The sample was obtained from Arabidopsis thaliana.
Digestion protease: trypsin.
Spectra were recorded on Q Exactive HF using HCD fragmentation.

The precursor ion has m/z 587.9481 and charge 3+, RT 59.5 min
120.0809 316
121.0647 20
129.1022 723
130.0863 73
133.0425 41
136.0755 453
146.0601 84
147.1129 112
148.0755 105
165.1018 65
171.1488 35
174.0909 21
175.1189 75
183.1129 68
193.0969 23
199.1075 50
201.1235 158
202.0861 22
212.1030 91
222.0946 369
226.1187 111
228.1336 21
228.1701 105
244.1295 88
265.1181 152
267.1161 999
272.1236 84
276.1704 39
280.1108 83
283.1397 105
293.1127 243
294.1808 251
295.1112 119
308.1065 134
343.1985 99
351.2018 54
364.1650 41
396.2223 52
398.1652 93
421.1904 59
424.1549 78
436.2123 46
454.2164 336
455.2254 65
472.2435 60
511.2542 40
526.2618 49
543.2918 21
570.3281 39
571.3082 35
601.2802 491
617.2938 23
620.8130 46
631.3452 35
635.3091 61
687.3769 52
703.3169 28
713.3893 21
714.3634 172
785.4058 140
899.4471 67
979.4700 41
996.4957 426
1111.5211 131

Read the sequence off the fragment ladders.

The precursor ion (m/z 587.9481, charge 3+) has a neutral mass of 1760.822 Da.

y ions, from the C-terminus, starting at water plus a proton (19.018):
y1 147.1129: +128.0951 = K
y2 294.1808: +147.0679 = F
y3 454.2164: +160.0356 = C(+57.02)
y4 601.2802: +147.0638 = F
y5 714.3634: +113.0832 = L/I
y6 785.4058: +71.0424 = A
y7 899.4471: +114.0413 = N
y8 996.4957: +97.0486 = P
y9 1111.5211: +115.0254 = D
Step from the last y ion to MH+: 650.31 = a gap (residues unknown)

In the b series, reading runs from the N-terminus and begins at a proton (1.007):
b2 295.1112: +294.1039 = maybe F + M(+15.99), or M + Y; order not shown
b3 424.1549: +129.0437 = E

Across the two ladders, b 424.1549 to the complement of y 1111.5211: 227.16 = maybe K + V; order not shown

The steps fix {294.1039}E{227.16}DPNALFC[Carbamidomethyl]FK, where a mass stands for residues that they leave open. I and L are not distinguished.

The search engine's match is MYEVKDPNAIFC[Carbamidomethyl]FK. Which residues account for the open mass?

294.1039: MY, 294.104 by calculation
227.16: VK, 227.163 by calculation
Calculated mass 1760.827 Da; observed 1760.822 Da.

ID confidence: very high
Fragment ions: 120.08 is F immonium; 129.10 is y1-H2O; 130.09 is y1-NH3; 133.04 is C(cam) immonium; 136.08 is Y immonium; 147.11 is y1; 212.10 is internal PN; 228.17 is internal VK; 244.13 is internal KD; 265.12 is internal YE-CO; 267.12 is a2; 276.17 is y2-H2O; 280.11 is internal FC[Carbamidomethyl]-CO; 283.14 is internal PNA; 293.11 is internal YE; 294.18 is y2; 295.11 is b2; 308.11 is internal FC[Carbamidomethyl]; 343.20 is internal VKD; 396.22 is internal PNAI; 398.17 is internal DPNA; 421.19 is internal IFC[Carbamidomethyl]; 424.15 is b3; 454.22 is y3; 455.23 is internal KDPN; 472.24 is internal EVKD; 543.29 is internal PNAIF; 601.28 is y4; 714.36 is y5; 785.41 is y6; 899.45 is y7; 979.47 is y8-NH3; 996.50 is y8; 1111.52 is y9